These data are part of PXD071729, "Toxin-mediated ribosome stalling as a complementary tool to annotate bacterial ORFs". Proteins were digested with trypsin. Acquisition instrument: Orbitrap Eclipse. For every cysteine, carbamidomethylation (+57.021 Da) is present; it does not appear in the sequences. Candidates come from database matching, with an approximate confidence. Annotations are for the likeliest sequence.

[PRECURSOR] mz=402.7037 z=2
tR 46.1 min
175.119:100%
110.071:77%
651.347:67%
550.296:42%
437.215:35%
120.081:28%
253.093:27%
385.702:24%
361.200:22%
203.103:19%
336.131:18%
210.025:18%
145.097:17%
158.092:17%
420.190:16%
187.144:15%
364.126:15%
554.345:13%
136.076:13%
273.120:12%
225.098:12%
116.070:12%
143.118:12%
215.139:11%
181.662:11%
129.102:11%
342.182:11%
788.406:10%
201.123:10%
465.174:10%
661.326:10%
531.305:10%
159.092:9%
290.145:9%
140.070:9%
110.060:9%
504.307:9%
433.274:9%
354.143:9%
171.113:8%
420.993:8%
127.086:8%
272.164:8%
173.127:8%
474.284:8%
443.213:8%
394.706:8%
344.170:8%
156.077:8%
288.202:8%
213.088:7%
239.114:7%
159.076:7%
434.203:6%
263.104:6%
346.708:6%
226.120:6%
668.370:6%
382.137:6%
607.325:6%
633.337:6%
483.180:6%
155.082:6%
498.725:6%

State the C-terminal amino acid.
Arginine, written R.

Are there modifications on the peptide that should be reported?
The answer is no.

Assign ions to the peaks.
y1-NH3 158.092; a2 159.076; immonium W 159.092; y1 175.119; y2-NH3 344.170; y2 361.200; y3 474.284; y4 531.305

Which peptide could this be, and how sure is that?
#1 EGSGIWR (prob. 98%)
Probable co-eluting peptide: ATEDHTIFDR [z=3] - y2 290.145; y3 437.215; y4 550.296; y5 651.347; y6 788.406